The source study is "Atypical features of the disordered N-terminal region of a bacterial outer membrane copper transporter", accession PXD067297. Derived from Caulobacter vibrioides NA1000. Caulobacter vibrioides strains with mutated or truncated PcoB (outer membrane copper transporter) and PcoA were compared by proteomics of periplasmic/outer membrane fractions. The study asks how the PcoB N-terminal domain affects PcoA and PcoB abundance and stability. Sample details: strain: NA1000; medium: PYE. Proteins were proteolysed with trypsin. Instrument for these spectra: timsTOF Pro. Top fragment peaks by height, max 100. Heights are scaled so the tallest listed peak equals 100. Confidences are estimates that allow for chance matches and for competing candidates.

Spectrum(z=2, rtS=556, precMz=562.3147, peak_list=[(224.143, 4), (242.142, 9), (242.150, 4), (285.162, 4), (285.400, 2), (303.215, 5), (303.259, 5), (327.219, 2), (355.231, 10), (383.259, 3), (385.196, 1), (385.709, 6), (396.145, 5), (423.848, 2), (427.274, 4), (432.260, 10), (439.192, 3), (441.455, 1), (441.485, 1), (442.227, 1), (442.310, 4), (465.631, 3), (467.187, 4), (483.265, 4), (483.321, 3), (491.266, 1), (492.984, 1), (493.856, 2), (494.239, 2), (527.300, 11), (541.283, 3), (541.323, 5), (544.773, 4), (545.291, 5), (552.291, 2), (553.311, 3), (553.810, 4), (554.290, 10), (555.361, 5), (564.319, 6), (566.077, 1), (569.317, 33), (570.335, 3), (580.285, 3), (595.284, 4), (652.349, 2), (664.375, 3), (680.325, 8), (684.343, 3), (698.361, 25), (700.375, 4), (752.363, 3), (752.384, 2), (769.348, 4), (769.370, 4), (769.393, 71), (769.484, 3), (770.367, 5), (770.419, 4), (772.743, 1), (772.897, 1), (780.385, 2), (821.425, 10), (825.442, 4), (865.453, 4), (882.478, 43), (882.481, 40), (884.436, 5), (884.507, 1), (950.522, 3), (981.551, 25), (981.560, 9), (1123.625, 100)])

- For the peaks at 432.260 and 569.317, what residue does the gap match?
  The gap comes to 137.057. The residue that fits is histidine (H), residue mass 137.059.

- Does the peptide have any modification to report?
  Negative.

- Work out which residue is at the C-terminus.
  Arginine (R)

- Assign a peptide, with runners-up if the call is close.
  AAVLAEHEKR (99%)

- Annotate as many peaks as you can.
  * 224.143 = b3-H2O+
* 242.150 = b3+
* 303.215 = y2+
* 355.231 = b4+
* 385.196 = y6++
* 432.260 = y3+
* 467.187 = int(AEHE)
* 552.291 = y4-NH3+
* 553.311 = precursor-H2O++
* 553.810 = precursor-NH3++
* 569.317 = y4+
* 698.361 = y5+
* 752.363 = y6-NH3+
* 769.393 = y6+
* 821.425 = b8+
* 865.453 = y7-NH3+
* 882.478 = y7+
* 981.551 = y8+
* 1123.625 = precursor+

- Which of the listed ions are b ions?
  b3, b4 and b8.

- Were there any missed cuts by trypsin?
  Number missed: 1, directly after K9.